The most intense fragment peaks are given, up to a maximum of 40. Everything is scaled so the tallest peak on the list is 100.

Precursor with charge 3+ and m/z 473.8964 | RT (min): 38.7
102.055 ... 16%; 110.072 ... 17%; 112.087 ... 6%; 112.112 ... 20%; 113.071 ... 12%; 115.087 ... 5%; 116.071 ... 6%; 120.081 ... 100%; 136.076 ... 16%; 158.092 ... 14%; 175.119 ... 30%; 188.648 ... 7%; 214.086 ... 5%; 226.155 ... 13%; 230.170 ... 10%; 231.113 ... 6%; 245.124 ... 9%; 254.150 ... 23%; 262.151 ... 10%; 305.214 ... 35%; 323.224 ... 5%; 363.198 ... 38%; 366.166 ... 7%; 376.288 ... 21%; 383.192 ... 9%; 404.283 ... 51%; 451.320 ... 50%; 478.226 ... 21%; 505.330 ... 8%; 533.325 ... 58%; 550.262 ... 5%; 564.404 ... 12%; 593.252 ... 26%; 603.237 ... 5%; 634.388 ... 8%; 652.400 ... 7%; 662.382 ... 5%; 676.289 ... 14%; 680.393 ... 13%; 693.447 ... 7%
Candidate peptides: {"(tmtpro)-VEFM(ox)DDTSR": 0.99}
Modified residues: a TMTpro tag on the N-terminus and oxidation on M4
Calculated mass: 1418.6672 Da
Intensity explained: 66%
Cleavages seen: 8 of 8
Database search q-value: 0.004
Protein's organism: Homo sapiens
Assignments: 102.055 [Imm-E], 112.087 [Imm-R-NH3], 120.081 [Imm-F], 158.092 [y1-NH3], 175.119 [y1], 245.124 [y2-NH3], 262.151 [y2], 305.214 [intact tag], 363.198 [y3], 376.288 [a1], 404.283 [b1], 478.226 [y4], 505.330 [a2], 533.325 [b2], 593.252 [y5], 652.400 [a3], 662.382 [b3-H2O], 676.289 [y6-CH4SO], 680.393 [b3]

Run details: Sample from Homo sapiens. Experimental condition: strain: HEK293; material: cells; fraction: 2. Protein digestion was performed with trypsin. Acquisition: HCD on Q Exactive.